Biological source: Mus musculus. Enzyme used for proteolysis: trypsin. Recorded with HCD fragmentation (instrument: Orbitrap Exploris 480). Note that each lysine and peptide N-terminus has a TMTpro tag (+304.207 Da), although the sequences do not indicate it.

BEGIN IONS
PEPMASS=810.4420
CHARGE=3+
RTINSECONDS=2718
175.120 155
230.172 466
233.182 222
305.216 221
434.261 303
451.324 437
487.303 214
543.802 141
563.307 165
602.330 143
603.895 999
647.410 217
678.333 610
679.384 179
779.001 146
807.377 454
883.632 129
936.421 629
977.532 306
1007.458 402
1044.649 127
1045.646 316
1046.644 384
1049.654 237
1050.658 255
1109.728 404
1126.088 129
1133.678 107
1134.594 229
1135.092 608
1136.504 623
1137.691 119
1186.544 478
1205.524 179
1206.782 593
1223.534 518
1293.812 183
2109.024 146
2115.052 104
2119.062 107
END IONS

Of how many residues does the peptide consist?
Residue count: 13.

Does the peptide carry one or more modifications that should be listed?
No, none to report.

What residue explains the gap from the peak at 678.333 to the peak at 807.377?
The spacing comes out at 129.044. That corresponds to glutamate (E), residue mass 129.043.

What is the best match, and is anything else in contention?
EEDEEAESPPEKK
Estimated probability: 99%

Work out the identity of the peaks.
603.895 y5++
936.421 b5
1136.504 b7
678.333 b3
1206.782 y5
1223.534 b8
807.377 b4
451.324 y1
1109.728 y4
1007.458 b6
434.261 b1
305.216 intact tag
647.410 y6++
1293.812 y6
1205.524 b8-H2O
563.307 b2
883.632 y2
Probable second peptide in the scan: LQASSEGHEPQEDDDLAQR (3+, m/z 810.40): y1 175.120, y4 487.303, y5 602.330, b7 977.532, y10 1186.544